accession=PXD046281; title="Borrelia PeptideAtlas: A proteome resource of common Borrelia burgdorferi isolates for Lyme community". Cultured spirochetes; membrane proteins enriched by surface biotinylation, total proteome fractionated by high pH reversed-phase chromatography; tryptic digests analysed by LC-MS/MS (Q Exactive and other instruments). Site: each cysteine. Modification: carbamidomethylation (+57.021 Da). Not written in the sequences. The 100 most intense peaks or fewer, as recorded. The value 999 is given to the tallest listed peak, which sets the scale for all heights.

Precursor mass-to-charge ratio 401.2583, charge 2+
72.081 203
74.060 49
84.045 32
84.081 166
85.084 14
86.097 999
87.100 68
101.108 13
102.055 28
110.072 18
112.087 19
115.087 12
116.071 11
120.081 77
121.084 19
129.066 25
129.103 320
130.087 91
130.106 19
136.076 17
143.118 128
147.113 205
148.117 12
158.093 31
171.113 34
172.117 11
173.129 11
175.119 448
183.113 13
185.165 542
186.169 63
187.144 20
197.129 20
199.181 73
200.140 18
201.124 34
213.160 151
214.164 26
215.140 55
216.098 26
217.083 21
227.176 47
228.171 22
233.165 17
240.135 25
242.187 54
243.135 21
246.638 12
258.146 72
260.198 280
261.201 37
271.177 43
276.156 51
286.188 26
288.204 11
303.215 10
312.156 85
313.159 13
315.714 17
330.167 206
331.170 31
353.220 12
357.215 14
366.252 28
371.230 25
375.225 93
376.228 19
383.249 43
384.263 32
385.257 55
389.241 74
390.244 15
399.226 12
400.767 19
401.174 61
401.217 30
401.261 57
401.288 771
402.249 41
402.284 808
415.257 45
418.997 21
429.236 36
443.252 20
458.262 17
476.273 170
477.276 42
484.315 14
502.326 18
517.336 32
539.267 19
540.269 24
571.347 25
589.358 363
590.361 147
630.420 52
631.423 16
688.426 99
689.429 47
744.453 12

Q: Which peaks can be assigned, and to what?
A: 72.08 (imm. V) | 74.06 (imm. T) | 84.08 (imm. K-NH3) | 85.08 (imm. K-NH3+i) | 86.10 (imm. L/I) | 87.10 (imm. L/I+i) | 101.11 (imm. K) | 129.10 (y1-H2O) | 130.09 (y1-NH3) | 130.11 (y1-H2O+i) | 147.11 (y1) | 148.12 (y1+i) | 185.17 (a2) | 186.17 (a2+i) | 187.14 (internal LT-CO) | 197.13 (internal LT-H2O) | 213.16 (b2) | 214.16 (b2+i) | 215.14 (internal LT) | 217.08 (internal TN[+0.9840]) | 242.19 (y2-H2O) | 260.20 (y2) | 261.20 (y2+i) | 312.16 (internal LTN[+0.9840]-H2O) | 313.16 (internal LTN[+0.9840]-H2O+i) | 330.17 (internal LTN[+0.9840]) | 331.17 (internal LTN[+0.9840]+i) | 357.22 (y3-H2O) | 375.23 (y3) | 376.23 (y3+i) | 401.26 (precursor²⁺) | 429.24 (internal VLTN[+0.9840]) | 443.25 (internal LTN[+0.9840]I) | 458.26 (y4-H2O) | 476.27 (y4) | 477.28 (y4+i) | 571.35 (y5-H2O) | 589.36 (y5) | 590.36 (y5+i) | 688.43 (y6) | 689.43 (y6+i)

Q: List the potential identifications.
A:
- LVLTN[+0.9840]IK 0.99

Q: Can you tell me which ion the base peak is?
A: m/z: 86.097 | Ion: imm. L/I | Description: the immonium ion of leucine or isoleucine

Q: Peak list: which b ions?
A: b2.

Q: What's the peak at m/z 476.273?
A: The annotation at m/z 476.273 is y4, which stands for the last 4 residues (TNIK), charge 1+.